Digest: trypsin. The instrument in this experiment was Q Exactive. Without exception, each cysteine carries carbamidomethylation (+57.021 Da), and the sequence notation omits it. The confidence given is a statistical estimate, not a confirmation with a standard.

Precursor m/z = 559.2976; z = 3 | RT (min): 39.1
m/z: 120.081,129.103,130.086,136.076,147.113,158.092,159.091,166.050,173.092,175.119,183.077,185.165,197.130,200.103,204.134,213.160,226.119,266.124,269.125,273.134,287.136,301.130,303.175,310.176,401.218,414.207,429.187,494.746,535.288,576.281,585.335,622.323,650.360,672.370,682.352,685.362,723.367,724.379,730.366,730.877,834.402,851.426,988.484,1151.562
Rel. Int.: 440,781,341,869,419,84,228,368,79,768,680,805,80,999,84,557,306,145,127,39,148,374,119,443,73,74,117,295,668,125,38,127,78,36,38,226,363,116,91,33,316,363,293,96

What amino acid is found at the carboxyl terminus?
Lysine [K].

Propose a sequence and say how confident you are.
AQIVIYHQTSPQYK (99%)

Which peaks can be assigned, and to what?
[(129.103, "y_1-H2O"), (130.086, "y_1-NH3"), (136.076, "imm(Y)"), (147.113, "y_1"), (183.077, "b_2-NH3"), (185.165, "IV-CO internal"), (200.103, "b_2"), (213.160, "IV internal"), (226.119, "PQ internal"), (266.124, "HQ internal"), (273.134, "YH-CO internal"), (301.130, "YH internal"), (310.176, "y_2"), (429.187, "YHQ internal"), (494.746, "y_8++"), (535.288, "y_4"), (576.281, "y_9++"), (622.323, "y_5"), (682.352, "y_11++"), (723.367, "y_6"), (834.402, "y_7-NH3"), (851.426, "y_7"), (988.484, "y_8")]

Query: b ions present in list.
b2.

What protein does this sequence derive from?
Pleckstrin homology (PH) domain-containing protein (DL4605C, F4JNE2), residues 1113 to 1126 (shared; other genes: 4).

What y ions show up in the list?
y1, y2, y4, y5, y6, y7, y8, y9 and y11.

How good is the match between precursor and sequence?
-1.2 ppm, based on a calculated m/z of 559.2983.